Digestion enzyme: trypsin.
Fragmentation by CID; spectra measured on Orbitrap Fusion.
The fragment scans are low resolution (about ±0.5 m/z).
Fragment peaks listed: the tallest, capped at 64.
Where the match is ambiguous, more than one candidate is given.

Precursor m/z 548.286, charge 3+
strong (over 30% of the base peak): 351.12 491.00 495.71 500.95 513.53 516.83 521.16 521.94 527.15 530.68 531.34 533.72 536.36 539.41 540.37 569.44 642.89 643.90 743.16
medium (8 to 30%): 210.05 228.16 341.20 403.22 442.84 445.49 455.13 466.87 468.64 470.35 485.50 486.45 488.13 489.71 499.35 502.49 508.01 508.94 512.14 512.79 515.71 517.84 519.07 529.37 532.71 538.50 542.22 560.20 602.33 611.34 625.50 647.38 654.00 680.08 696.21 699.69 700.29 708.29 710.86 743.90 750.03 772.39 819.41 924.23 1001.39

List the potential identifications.
GTSLM[Oxidation]HPSDVAKVER
Match confidence: 0.99

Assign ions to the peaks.
228.16 [b3-18], 341.20 [b4-18], 403.22 [y3], 466.87 [y12^3], 488.13 [b5-18], 495.71 [y13^3], 500.95 [y9^2], 521.16 [b10^2], 531.34 [y4], 569.44 [y10^2], 602.33 [y5], 642.89 [y11^2], 699.69 [y12^2], 743.16 [y13^2]